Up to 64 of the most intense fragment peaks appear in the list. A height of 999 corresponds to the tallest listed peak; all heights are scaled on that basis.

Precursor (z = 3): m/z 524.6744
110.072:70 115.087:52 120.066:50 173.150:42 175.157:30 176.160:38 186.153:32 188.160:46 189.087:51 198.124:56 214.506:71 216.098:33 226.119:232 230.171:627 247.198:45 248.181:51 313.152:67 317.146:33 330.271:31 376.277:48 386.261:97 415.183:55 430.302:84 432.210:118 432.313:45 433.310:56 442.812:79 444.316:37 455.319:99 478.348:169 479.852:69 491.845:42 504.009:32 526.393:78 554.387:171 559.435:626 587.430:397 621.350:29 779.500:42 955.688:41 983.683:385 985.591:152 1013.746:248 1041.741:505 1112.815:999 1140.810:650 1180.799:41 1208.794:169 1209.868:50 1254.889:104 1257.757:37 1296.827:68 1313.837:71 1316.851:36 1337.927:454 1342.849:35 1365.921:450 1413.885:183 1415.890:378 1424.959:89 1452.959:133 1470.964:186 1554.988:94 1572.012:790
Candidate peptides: {"[+229.1629]-K[+229.1629]PK[+229.1629]VPQST": "probable"}
Calculated mass: 1571.0015 Da
Precursor error: -0.1 ppm
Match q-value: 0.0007
Protein: Ribosomal L1 domain-containing protein 1 (RSL1D1, O76021)
Protein positions: 483-490
Taxon: Homo sapiens
Neutral mass: 1571.001 Da
Ion assignments:
y1+ 120.066
y4+ 432.210
y7+ 985.591
b1+ 587.430
b3+ 1041.741
b4+ 1140.810
b6+ 1365.921
b7+ 1452.959
y2-H2O+ 189.087
y3-H2O+ 317.146
y4-NH3+ 415.183
a1+ 559.435
a3+ 1013.746
a4+ 1112.815
a6+ 1337.927
a7+ 1424.959
parent+ 1572.012
int PQS 313.152
int PK[+229.1629]V 554.387
int PK[+229.1629]VPQ 779.500
whole tag 230.171

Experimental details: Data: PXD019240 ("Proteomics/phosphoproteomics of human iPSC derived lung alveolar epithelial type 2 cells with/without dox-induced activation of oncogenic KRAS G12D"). The sample material stems from Homo sapiens. Experimental condition: strain: iPSC line with NKX2-1 GFP and SFTPC tdTomato reporters; material: iPSC-derived alveolar epithelial type 2 cells; genotype: doxycycline-inducible KRAS G12D in AAVS1; extract: whole proteome; tmt mix: doxycycline vs vehicle. The digest was prepared with trypsin. What were the spectra measured on? Q Exactive HF-X. Multiply charged fragments may be listed at their singly charged m/z, since the data were charge-deconvoluted.